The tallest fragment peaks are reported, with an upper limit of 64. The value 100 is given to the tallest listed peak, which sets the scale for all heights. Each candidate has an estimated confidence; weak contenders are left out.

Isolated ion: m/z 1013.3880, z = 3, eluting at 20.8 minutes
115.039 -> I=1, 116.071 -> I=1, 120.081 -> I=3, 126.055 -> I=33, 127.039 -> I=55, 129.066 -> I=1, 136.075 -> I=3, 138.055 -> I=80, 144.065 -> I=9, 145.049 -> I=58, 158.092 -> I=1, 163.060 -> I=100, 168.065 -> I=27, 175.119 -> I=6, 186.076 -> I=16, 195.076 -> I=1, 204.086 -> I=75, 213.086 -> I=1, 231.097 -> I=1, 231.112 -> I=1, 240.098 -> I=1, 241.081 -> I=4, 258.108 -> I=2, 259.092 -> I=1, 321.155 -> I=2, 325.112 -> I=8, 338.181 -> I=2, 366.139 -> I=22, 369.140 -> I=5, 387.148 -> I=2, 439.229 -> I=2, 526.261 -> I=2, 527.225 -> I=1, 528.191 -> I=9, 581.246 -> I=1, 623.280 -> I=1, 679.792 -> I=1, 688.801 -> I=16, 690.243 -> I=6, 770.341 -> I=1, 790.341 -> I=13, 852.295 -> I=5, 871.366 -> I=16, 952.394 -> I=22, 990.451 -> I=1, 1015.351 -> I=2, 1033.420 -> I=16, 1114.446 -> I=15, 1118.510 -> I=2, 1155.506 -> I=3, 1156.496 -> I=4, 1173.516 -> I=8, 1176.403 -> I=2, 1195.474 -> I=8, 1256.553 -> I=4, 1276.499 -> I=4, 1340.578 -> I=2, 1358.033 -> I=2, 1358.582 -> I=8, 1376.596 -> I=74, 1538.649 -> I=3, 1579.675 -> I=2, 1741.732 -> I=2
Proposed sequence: EEQFN[Glycan:HexNAc2Hex9]STYR
Conf.: 0.90
Modified residues: an N-glycan of composition HexNAc2Hex9 on N5; Theoretical neutral mass: 3037.1440 Da; Precursor mass error: -0.6 ppm; Matched intensity: 57%; Source protein: Immunoglobulin heavy constant gamma 4 (IGHG4, P01861); Location: 173-181; Residues the ladder does not order: F4-N5
Assigned peaks: 138.055 is oxonium HexNAc fragment, 204.086 is oxonium HexNAc, 1376.596 is Y1, 168.065 is oxonium HexNAc-2H2O, 952.394 is Y4(2+), 366.139 is oxonium HexHexNAc, 186.076 is oxonium HexNAc-H2O, 688.801 is Y1(2+), 1033.420 is Y5(2+), 871.366 is Y3(2+), 790.341 is Y2(2+), 528.191 is oxonium Hex2HexNAc, 144.065 is oxonium HexNAc fragment, 1173.516 is Y0, 175.119 is y1, 369.140 is b3-H2O, 241.081 is b2-H2O, 136.075 is Y immonium, 120.081 is F immonium, 526.261 is y4, 338.181 is y2, 1579.675 is Y2, 387.148 is b3, 439.229 is y3, 321.155 is y2-NH3, 1741.732 is Y3, 258.108 is internal EQ, 231.097 is a2, 158.092 is y1-NH3, 581.246 is Y3(3+), 623.280 is y5-NH3, 527.225 is Y2(3+), 240.098 is internal EQ-H2O, 770.341 is y6-NH3, 259.092 is b2

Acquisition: In terms of species, the sample is from Homo sapiens. Experimental condition: material: B cell receptor immunoglobulin (gel band); isotype: IgG. Protease: trypsin. Mass spectrometer used: Orbitrap Exploris 480.